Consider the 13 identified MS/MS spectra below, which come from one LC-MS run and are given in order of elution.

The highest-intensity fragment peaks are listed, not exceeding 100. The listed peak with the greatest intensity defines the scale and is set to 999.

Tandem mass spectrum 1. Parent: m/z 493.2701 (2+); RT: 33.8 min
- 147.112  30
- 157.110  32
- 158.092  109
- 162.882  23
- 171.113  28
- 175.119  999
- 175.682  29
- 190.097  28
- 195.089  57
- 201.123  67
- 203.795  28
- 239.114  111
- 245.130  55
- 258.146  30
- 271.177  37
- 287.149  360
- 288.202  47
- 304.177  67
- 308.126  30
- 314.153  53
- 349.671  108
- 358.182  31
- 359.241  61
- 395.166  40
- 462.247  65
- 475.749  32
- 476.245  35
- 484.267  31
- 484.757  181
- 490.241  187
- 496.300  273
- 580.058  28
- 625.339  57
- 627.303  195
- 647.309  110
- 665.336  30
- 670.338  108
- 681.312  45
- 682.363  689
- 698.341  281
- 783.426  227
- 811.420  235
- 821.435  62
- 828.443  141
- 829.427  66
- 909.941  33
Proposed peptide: FRGEHALR [very strong, 99%]
Annotated peaks:
157.110  y1-H2O
158.092  y1-NH3
175.119  y1
271.177  y2-NH3
287.149  b2-NH3
288.202  y2
304.177  b2
314.153  b5++
349.671  b6++
359.241  y3
395.166  GEHA internal
462.247  a4
484.267  prec-H2O++
484.757  prec-NH3++
490.241  b4
496.300  y4
625.339  y5
627.303  b5
665.336  y6-NH3
670.338  a6
681.312  b6-NH3
682.363  y6
698.341  b6
783.426  a7
811.420  b7
821.435  y7-NH3

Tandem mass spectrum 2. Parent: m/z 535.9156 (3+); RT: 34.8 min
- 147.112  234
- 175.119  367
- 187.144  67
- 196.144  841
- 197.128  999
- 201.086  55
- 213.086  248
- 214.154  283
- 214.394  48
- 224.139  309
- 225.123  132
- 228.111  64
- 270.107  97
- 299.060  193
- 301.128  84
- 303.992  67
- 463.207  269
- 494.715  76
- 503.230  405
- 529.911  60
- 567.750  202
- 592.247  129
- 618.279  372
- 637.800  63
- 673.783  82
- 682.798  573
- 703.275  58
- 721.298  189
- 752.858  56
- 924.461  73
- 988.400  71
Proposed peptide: QLETEQREEQC(cam)R [very strong, 99%]
Annotated peaks:
175.119  y1
214.154  a2
224.139  b2-H2O
225.123  b2-NH3
463.207  y3
494.715  y7-NH3++
503.230  y7++
529.911  prec-H2O+++
567.750  y8++
592.247  y4
618.279  y9++
673.783  y10-H2O++
682.798  y10++
703.275  y5-H2O
721.298  y5

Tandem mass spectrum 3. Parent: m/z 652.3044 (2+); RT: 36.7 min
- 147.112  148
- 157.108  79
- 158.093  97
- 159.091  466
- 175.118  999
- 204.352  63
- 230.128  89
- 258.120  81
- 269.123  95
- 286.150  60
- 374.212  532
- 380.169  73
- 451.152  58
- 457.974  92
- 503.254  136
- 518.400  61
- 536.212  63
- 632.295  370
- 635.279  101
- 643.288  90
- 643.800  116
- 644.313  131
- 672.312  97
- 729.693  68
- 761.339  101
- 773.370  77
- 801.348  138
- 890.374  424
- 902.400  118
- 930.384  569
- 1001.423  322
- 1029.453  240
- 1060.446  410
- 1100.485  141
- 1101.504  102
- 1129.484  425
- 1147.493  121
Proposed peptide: WAREEEEAQR [very strong, 99%]
Annotated peaks:
157.108  y1-H2O
158.093  y1-NH3
159.091  imm W
175.118  y1
230.128  a2
258.120  b2
286.150  y2-NH3
374.212  y3
503.254  y4
632.295  y5
643.288  prec-H2O++
644.313  a5
672.312  b5
761.339  y6
801.348  b6
890.374  y7
930.384  b7
1001.423  b8
1029.453  y8-NH3
1100.485  y9-NH3
1129.484  b9

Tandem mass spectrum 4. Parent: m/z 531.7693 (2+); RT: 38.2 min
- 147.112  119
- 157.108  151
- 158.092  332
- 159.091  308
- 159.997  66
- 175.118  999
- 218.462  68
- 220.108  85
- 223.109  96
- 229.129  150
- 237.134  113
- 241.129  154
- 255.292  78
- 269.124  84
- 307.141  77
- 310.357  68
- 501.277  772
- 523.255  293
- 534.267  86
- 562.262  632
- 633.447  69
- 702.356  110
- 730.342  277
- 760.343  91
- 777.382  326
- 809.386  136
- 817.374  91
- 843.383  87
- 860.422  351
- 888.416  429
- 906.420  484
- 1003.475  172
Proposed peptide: REFEPASAR [very strong, 99%]
Annotated peaks:
157.108  y1-H2O
158.092  y1-NH3
175.118  y1
229.129  y2-NH3
269.124  b2-NH3
501.277  y5
523.255  prec-NH3++
562.262  b4
702.356  a6
730.342  b6
760.343  y7-NH3
777.382  y7
817.374  b7
860.422  a8
888.416  b8
906.420  y8

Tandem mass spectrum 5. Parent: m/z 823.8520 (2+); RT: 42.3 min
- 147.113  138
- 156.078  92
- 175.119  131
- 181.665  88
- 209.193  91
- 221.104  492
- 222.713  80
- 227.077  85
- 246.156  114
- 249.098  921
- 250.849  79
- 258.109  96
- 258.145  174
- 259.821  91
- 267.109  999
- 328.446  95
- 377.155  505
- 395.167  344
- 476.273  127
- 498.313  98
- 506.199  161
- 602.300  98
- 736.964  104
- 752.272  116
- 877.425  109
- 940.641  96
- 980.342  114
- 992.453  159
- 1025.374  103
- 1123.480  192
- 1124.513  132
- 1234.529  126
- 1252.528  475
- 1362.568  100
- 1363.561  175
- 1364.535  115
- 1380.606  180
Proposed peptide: EHQEMDEGSQSLEK [very strong, 99%]
Annotated peaks:
147.113  y1
249.098  b2-H2O
258.109  QE internal
258.145  y2-H2O
267.109  b2
377.155  b3-H2O
395.167  b3
476.273  y4
506.199  b4-H2O
752.272  b6-H2O
877.425  y8
992.453  y9
1025.374  b9-H2O
1123.480  y10
1234.529  y11-H2O
1252.528  y11
1362.568  y12-H2O
1363.561  y12-NH3
1380.606  y12

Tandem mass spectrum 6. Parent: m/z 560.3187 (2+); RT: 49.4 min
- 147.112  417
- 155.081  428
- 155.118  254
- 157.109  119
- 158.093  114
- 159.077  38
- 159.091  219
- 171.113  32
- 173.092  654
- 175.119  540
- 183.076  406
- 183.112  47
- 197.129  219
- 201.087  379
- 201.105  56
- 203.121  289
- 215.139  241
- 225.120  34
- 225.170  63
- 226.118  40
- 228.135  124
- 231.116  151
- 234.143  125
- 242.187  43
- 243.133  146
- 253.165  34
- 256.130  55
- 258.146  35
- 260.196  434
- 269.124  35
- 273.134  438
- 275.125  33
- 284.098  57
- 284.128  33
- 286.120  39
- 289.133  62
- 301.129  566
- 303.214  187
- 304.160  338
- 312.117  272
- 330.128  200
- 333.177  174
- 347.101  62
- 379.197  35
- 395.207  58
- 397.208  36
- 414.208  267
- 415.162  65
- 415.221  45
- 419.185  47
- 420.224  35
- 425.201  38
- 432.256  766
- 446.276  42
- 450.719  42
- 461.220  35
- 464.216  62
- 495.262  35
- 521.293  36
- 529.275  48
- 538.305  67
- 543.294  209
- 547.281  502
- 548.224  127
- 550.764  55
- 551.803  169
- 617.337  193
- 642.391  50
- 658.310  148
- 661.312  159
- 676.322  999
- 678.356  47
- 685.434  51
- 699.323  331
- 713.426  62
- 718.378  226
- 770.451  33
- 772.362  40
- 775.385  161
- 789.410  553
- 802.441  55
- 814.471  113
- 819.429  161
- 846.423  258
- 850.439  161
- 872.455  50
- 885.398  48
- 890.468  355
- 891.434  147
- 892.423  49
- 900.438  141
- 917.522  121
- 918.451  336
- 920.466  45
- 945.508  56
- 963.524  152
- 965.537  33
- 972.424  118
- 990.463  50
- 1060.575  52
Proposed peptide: RLATTVATMR [strong, 90%]
Annotated peaks:
157.109  y1-H2O
158.093  y1-NH3
175.119  y1
253.165  b2-NH3
289.133  y2-NH3
461.220  y4-NH3
551.803  prec-NH3++
642.391  b6
678.356  y6
685.434  a7
713.426  b7
814.471  b8
850.439  y8
917.522  a9
945.508  b9
963.524  y9

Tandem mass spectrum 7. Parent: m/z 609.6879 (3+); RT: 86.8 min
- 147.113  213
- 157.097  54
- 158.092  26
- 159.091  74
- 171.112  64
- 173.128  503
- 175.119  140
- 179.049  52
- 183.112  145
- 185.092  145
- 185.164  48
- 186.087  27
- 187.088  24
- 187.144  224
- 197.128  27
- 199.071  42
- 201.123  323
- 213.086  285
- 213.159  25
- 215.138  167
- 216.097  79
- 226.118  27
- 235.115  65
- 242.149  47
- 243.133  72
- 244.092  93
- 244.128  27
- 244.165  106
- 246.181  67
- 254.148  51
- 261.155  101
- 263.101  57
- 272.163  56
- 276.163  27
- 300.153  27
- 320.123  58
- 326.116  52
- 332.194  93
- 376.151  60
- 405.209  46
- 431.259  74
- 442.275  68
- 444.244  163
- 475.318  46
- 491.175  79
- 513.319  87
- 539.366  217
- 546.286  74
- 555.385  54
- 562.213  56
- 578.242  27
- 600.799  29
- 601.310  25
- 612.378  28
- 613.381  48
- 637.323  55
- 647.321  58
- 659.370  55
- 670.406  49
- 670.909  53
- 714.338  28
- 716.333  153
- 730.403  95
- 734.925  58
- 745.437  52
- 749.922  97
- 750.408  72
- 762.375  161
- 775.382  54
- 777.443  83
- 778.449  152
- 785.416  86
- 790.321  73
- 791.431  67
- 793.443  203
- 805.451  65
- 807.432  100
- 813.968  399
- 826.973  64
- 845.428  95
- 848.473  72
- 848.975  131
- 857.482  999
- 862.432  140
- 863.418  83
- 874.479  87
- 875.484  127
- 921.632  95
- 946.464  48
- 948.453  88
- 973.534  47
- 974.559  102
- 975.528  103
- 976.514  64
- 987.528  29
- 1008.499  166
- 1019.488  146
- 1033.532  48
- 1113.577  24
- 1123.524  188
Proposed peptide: ISASEFDRPLRPIVVK [very strong, 99%]
Annotated peaks:
147.113  y1
173.128  y3++
183.112  b2-H2O
201.123  b2
244.165  a3
246.181  y2
254.148  b3-H2O
272.163  b3
539.366  y9++
555.385  y5
670.406  y11++
670.909  y11++ 13C
778.449  y13++
791.431  b14++
805.451  y14-NH3++
813.968  y14++
848.473  y15-H2O++
848.975  y15-NH3++
857.482  y15++

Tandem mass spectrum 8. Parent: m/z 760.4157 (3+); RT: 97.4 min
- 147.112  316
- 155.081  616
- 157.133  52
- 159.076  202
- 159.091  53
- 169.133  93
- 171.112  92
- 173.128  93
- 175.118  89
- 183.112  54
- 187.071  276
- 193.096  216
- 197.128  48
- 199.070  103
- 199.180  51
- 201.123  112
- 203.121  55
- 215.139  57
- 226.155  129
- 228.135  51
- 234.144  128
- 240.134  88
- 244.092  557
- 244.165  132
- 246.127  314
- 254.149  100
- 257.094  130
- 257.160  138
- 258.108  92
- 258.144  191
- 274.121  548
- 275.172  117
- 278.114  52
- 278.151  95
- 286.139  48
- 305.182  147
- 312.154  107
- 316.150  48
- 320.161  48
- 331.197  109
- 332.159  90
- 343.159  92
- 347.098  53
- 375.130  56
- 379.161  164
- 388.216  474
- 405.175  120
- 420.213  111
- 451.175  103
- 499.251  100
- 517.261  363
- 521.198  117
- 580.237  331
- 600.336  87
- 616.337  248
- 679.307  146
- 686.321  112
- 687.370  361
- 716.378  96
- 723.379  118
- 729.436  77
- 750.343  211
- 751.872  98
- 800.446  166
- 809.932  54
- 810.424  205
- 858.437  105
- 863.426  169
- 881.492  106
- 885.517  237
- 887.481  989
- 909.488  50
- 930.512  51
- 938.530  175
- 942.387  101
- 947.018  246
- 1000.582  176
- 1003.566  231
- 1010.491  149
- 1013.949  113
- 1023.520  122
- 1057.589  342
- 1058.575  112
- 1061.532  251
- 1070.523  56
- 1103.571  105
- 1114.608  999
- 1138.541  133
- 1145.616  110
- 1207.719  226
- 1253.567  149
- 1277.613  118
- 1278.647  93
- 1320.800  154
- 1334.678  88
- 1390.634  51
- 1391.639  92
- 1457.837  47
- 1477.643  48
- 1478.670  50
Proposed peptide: IC(cam)LGNTYHLGLRPGPELIQK [strong, 90%]
Annotated peaks:
147.112  y1
246.127  a2
257.160  y2-H2O
258.144  y2-NH3
274.121  b2
275.172  y2
729.436  y13++
881.492  y8
909.488  y16-H2O++
947.018  y17++
1003.566  y18++
1058.575  b19-NH3++
1207.719  y11
1320.800  y12
1457.837  y13

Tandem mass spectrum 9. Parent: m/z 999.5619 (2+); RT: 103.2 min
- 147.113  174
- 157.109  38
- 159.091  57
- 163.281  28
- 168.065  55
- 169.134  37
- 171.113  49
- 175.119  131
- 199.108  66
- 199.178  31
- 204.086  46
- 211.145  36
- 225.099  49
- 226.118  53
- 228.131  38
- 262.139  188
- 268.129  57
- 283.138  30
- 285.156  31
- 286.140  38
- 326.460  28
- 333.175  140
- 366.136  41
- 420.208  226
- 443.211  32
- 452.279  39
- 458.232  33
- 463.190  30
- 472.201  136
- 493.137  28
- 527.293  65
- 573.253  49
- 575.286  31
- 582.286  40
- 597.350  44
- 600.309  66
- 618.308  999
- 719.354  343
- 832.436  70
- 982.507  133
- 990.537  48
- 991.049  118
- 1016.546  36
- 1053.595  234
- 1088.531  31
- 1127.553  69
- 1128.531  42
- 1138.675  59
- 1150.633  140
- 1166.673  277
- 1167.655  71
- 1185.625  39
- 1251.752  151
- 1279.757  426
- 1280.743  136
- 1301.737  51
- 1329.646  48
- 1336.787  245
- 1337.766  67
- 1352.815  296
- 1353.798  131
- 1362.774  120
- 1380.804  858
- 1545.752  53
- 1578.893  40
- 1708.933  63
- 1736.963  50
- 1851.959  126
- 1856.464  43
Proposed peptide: RPLMVLGSQALLTPTSADK [very strong, 99%]
Annotated peaks:
147.113  y1
171.113  LG internal
199.108  TP internal
211.145  PL internal
262.139  y2
268.129  PTS-H2O internal
286.140  PTS internal
333.175  y3
420.208  y4
472.201  PTSAD internal
527.293  b10++
597.350  b5
618.308  y6
719.354  y7
832.436  y8
990.537  prec-H2O++
991.049  prec-NH3++
1016.546  y10
1053.595  b10
1138.675  a11
1166.673  b11
1251.752  a12
1279.757  b12
1362.774  b13-H2O
1380.804  b13
1578.893  b15
1736.963  b17

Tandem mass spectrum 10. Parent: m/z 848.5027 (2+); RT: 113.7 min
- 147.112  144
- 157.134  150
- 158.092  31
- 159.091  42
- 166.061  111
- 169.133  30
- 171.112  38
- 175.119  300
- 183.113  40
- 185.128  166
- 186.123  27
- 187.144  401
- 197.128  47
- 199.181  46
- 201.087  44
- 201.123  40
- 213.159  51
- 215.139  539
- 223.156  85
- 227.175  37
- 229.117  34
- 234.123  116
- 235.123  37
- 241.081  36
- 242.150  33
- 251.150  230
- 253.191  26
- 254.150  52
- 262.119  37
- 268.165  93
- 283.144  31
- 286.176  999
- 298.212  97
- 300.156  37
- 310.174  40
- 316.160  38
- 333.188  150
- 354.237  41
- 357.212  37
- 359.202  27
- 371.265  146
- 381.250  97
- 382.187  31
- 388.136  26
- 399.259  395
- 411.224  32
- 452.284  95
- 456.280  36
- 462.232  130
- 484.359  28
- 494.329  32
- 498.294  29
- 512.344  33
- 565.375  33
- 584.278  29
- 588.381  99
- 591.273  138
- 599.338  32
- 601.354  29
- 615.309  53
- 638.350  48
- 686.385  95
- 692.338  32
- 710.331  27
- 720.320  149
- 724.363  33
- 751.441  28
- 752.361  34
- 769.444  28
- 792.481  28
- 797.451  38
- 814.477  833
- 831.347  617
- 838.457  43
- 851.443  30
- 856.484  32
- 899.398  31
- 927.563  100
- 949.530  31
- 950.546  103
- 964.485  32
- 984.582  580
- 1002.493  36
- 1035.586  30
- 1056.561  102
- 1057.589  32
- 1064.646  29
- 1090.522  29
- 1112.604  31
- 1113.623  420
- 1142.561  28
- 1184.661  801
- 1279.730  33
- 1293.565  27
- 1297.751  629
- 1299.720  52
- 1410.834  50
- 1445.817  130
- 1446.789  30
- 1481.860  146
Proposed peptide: TIAIIAEGIPEALTRK [very strong, 99%]
Annotated peaks:
147.112  y1
157.134  IA-CO internal
171.112  GI internal
185.128  IA internal
187.144  a2
197.128  b2-H2O
199.181  II-CO internal
201.087  AE internal
215.139  b2
227.175  II internal
268.165  b3-H2O
286.176  b3
298.212  IAI internal
300.156  EGI internal
371.265  a4
381.250  b4-H2O
399.259  b4
411.224  IPEA internal
494.329  b5-H2O
512.344  b5
565.375  b6-H2O
588.381  y5
751.441  b8-H2O
769.444  b8
797.451  y7-NH3
814.477  y7
927.563  y8
984.582  y9
1113.623  y10
1184.661  y11
1279.730  y12-H2O
1297.751  y12
1410.834  y13
1481.860  y14

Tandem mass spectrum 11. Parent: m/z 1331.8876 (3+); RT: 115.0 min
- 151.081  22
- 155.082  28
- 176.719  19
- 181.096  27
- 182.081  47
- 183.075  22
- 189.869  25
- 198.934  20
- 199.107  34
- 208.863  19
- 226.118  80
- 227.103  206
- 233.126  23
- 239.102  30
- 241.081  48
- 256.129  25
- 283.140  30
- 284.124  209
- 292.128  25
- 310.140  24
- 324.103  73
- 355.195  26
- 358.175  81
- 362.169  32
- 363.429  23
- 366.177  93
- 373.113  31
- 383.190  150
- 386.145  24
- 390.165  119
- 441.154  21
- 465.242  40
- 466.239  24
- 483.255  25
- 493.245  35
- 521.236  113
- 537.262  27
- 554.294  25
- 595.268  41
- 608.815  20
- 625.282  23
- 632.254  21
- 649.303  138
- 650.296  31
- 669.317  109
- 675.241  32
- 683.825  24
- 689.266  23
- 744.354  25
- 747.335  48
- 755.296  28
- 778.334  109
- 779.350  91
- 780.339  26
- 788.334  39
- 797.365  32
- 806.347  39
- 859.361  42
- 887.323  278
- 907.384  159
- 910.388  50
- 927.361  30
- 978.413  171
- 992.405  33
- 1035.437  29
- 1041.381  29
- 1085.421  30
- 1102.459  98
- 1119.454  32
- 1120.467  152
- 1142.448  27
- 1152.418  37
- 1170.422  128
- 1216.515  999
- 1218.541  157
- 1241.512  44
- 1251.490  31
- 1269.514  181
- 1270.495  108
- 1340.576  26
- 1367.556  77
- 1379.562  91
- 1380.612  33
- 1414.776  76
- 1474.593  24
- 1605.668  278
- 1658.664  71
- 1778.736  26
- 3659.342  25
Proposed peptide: YC(cam)PQGTVADGAPSGTGDC(cam)PDPGEVPEYPPYYQEEAGY [strong, 90%]
Annotated peaks:
182.081  y1
226.118  GAP internal
239.102  y2
256.129  APS internal
283.140  PQG internal
284.124  PGE internal
292.128  y3-H2O
310.140  y3
324.103  b2
358.175  YPP internal
373.113  DC(cam)P internal
383.190  PGEV internal
386.145  C(cam)PQ internal
390.165  PEY internal
483.255  PQGTV internal
521.236  YPPY internal
554.294  PQGTVA internal
595.268  PDPGEV internal
689.266  b6-H2O
747.335  PEYPPY internal
778.334  PPYYQE internal
788.334  b7-H2O
806.347  b7
859.361  y7
992.405  b9
1102.459  b11-H2O
1119.454  y9
1120.467  b11
1216.515  y10
1379.562  y11
1605.668  y13

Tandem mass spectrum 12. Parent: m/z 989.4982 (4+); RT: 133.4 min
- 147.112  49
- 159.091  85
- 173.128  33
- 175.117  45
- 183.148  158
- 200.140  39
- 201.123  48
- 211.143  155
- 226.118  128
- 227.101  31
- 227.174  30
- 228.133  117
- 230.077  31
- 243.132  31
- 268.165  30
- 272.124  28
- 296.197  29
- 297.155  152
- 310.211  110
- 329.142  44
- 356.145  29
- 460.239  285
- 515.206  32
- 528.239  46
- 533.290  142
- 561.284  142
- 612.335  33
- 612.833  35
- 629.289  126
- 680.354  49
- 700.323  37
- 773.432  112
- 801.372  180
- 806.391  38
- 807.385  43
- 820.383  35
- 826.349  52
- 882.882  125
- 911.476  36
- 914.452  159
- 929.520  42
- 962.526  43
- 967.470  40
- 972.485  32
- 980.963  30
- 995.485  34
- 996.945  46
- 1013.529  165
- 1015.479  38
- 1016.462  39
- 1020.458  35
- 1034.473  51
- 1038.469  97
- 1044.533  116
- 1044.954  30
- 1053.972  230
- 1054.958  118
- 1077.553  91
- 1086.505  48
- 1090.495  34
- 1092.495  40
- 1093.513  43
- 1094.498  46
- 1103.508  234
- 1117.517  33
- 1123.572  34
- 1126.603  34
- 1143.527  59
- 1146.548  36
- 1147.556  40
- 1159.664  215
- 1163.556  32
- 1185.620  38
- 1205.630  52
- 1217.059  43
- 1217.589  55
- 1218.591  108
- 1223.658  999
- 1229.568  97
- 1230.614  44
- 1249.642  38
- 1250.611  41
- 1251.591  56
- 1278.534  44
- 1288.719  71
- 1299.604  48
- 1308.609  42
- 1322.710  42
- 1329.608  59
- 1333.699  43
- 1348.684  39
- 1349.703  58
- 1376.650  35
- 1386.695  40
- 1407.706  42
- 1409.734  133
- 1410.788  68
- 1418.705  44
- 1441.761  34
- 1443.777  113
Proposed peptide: EREYLQC(cam)LHFDC(cam)LLDGGVINLSVPIVLTATHEDK [very strong, 99%]
Annotated peaks:
147.112  y1
230.077  DGG internal
310.211  VPI internal
329.142  DGGV internal
528.239  y4
612.335  y11++
612.833  y11++ 13C
629.289  y5
700.323  y6
801.372  y7
826.349  b12++
882.882  b13++
914.452  y8
996.945  b15++
1013.529  y9
1016.462  b16-H2O++
1044.954  b17-H2O++
1053.972  b17++
1092.495  b8
1094.498  b18-H2O++
1103.508  b18++
1126.603  y10
1205.630  y11-H2O
1217.059  b20++
1223.658  y11
1229.568  b9
1308.609  b22-NH3++
1322.710  y12
1376.650  b10

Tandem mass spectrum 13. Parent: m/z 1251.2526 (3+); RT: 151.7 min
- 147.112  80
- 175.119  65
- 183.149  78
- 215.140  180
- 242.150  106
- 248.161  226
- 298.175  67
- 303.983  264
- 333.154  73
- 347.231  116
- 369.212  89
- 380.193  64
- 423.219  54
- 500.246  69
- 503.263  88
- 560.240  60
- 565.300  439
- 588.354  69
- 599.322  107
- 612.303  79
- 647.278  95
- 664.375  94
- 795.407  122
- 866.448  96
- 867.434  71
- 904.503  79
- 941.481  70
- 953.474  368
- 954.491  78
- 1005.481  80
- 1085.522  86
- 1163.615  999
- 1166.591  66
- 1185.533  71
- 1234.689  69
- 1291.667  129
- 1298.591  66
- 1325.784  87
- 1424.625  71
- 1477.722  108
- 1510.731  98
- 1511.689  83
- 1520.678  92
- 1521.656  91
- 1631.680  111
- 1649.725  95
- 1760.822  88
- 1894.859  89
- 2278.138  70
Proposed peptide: GLFGQLFC(cam)DFGEEMILTDSNGEQPLSAMVSMVTK [strong, 90%]
Annotated peaks:
147.112  y1
215.140  LT internal
242.150  QL internal
248.161  y2
298.175  PLS internal
333.154  FGQ internal
347.231  y3
369.212  PLSA internal
503.263  b5
565.300  y5
599.322  b6-NH3
664.375  y6
795.407  y7
866.448  y8
953.474  y9
1163.615  y11
1185.533  b10
1291.667  y12
1477.722  y14
1631.680  b14
1894.859  y18

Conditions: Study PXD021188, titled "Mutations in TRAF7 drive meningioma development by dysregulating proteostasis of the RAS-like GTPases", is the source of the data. Organism(s): Homo sapiens. Protease used: trypsin. MS instrument: Q Exactive HF.